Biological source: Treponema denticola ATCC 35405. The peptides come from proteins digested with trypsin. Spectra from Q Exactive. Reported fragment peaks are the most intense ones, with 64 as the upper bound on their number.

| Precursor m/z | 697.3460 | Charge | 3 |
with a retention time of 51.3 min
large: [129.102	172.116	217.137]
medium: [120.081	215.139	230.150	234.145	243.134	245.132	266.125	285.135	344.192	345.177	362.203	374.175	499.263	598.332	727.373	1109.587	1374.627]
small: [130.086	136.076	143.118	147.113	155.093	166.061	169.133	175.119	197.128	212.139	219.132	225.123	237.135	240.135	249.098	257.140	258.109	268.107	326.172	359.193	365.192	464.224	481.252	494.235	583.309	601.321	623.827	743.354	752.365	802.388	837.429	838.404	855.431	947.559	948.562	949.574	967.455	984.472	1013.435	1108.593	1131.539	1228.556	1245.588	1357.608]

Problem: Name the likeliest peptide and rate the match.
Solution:
1. MIELTKENFEQEVHQSK: confident, 99%

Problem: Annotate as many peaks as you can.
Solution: y1 = 147.113, y2 = 234.145, y3 = 362.203, y4 = 499.263, y5 = 598.332, y6 = 727.373, y7 = 855.431, y8 = 984.472, y9 = 1131.539, y10 = 1245.588, y11 = 1374.627, y13^2 = 802.388, b2 = 245.132, b3 = 374.175, y1-H2O = 129.102, y1-NH3 = 130.086, y3-H2O = 344.192, y3-NH3 = 345.177, y4-H2O = 481.252, y7-NH3 = 838.404, y8-NH3 = 967.455, y10-NH3 = 1228.556, y11-NH3 = 1357.608, y12-NH3^2 = 743.354, a2 = 217.137, internal-LT-H2O = 197.128, internal-TK-H2O = 212.139, internal-LT = 215.139, internal-IE-H2O = 225.123, internal-TK = 230.150, internal-VH = 237.135, internal-IE = 243.134, internal-EQ = 258.109, internal-HQ = 266.125, internal-TKE = 359.193, internal-VHQ = 365.192, internal-QEVH = 494.235, imm. F = 120.081

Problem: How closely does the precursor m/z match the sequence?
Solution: Calculated m/z: 697.3456; error: +0.6 ppm.